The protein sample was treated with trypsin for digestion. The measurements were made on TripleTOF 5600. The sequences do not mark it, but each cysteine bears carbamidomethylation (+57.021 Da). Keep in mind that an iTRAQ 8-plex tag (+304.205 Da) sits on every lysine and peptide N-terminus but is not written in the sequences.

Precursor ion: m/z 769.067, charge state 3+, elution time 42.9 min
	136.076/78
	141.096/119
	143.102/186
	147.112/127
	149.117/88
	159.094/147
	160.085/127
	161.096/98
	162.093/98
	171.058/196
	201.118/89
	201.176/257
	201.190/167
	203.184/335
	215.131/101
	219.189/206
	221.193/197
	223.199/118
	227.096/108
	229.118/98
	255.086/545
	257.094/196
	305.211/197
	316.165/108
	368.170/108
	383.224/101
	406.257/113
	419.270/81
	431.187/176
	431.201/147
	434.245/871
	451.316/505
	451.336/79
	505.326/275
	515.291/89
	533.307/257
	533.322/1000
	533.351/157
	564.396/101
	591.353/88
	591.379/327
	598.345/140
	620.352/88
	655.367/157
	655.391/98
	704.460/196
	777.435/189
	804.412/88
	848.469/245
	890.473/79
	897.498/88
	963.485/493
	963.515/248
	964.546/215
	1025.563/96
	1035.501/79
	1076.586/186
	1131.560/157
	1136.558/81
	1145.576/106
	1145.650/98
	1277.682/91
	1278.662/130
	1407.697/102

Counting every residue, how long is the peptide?
15 amino acid residues.

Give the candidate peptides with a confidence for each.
{"EVPFADLSNMEIGM[Oxidation]K": "confident, 99%"}

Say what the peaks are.
- 451.316: y1
- 598.345: y2
- 655.367: y3
- 897.498: y5
- 434.245: b1
- 533.322: b2
- 777.435: b4
- 848.469: b5
- 963.515: b6
- 1076.586: b7
- 1277.682: b9
- 704.460: y4-CH4SO
- 406.257: a1
- 505.326: a2
- 316.165: internal PFA
- 431.187: internal PFAD
- 305.211: cleaved tag

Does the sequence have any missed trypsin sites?
No site was missed.

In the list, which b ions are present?
b1, b2, b4, b5, b6, b7 and b9.